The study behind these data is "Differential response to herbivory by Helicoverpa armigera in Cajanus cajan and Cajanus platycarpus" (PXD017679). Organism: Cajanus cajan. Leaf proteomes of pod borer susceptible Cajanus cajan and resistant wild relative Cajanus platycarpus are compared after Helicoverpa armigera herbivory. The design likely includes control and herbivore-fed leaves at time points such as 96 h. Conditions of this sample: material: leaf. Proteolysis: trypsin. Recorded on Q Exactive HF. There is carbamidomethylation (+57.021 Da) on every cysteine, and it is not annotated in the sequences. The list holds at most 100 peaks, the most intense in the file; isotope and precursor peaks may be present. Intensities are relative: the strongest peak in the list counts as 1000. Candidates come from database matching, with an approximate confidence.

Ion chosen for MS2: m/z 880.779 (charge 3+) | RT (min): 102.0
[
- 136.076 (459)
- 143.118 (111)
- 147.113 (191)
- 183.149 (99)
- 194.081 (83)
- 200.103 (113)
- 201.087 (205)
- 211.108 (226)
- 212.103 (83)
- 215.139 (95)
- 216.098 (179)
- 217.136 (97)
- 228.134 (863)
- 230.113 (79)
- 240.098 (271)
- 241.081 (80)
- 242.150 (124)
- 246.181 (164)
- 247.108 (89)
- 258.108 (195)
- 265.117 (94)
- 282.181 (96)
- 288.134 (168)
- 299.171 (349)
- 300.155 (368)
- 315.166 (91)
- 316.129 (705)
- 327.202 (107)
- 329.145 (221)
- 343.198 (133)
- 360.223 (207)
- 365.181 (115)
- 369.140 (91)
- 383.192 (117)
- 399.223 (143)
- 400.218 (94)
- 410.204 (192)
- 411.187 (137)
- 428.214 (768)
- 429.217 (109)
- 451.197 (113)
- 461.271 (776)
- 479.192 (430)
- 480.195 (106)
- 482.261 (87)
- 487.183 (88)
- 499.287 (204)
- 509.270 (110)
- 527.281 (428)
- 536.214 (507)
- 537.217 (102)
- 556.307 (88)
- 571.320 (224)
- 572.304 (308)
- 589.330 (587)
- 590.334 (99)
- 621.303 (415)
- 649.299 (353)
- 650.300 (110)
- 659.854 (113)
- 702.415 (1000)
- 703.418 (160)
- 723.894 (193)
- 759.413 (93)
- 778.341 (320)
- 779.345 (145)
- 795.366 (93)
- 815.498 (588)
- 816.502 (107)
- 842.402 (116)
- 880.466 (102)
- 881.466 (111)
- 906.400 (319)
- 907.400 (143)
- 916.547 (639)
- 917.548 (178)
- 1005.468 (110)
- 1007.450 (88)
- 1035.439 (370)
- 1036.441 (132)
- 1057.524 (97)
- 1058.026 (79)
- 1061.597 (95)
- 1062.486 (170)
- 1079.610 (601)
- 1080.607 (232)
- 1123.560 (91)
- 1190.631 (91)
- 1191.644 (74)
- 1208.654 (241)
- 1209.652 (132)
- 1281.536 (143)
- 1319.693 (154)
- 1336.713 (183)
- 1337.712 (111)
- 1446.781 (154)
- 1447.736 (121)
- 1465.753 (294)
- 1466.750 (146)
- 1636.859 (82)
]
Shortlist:
  VQAEVPW(+31.99)YGIEQEYTLLQTNVK (confidence 90%)
PTMs: dioxidation on W7
Formula: C120H182N28O39
Matched intensity: 81%
Backbone bonds with an ion: 19 of 21
Source protein: Glutamine synthetase (KK1_005408, A0A151U0G8)
Residues: 179-200
Measured neutral mass: 2639.315 Da
Fragment annotation:
immonium Y: 136.076
y1+: 147.113
internal-QA: 200.103
internal-AE: 201.087
b2-NH3+: 211.108
internal-QT-H2O: 212.103
internal-TL: 215.139
internal-TN: 216.098
b2+: 228.134
internal-QT: 230.113
internal-EQ-H2O: 240.098
internal-LQ: 242.150
y2+: 246.181
internal-YT-H2O: 247.108
internal-EQ: 258.108
internal-YT: 265.117
internal-PW(+31.99)-CO: 288.134
b3+: 299.171
internal-AEV: 300.155
internal-TNV: 315.166
internal-PW(+31.99): 316.129
internal-QAE: 329.145
y3-NH3+: 343.198
y3+: 360.223
a4+: 400.218
b4-H2O+: 410.204
b4-NH3+: 411.187
b4+: 428.214
b4+ isotope: 429.217
y4+: 461.271
internal-PW(+31.99)Y: 479.192
internal-PW(+31.99)Y isotope: 480.195
a5+: 499.287
b5-H2O+: 509.270
b5+: 527.281
internal-PW(+31.99)YG: 536.214
internal-PW(+31.99)YG isotope: 537.217
y5-H2O+: 571.320
y5-NH3+: 572.304
y5+: 589.330
y5+ isotope: 590.334
internal-PW(+31.99)YGI: 649.299
internal-PW(+31.99)YGI isotope: 650.300
y11-H2O++: 659.854
y6+: 702.415
y6+ isotope: 703.418
internal-PW(+31.99)YGIE: 778.341
internal-PW(+31.99)YGIE isotope: 779.345
y7+: 815.498
y7+ isotope: 816.502
b7+: 842.402
y8+: 916.547
y8+ isotope: 917.548
b8+: 1005.468
y17++: 1057.524
y17++ isotope: 1058.026
y9-H2O+: 1061.597
b9+: 1062.486
y9+: 1079.610
y9+ isotope: 1080.607
y10-H2O+: 1190.631
y10-H2O+ isotope: 1191.644
y10+: 1208.654
y10+ isotope: 1209.652
y11-NH3+: 1319.693
y11+: 1336.713
y11+ isotope: 1337.712
y12-H2O+: 1447.736
y12+: 1465.753
y12+ isotope: 1466.750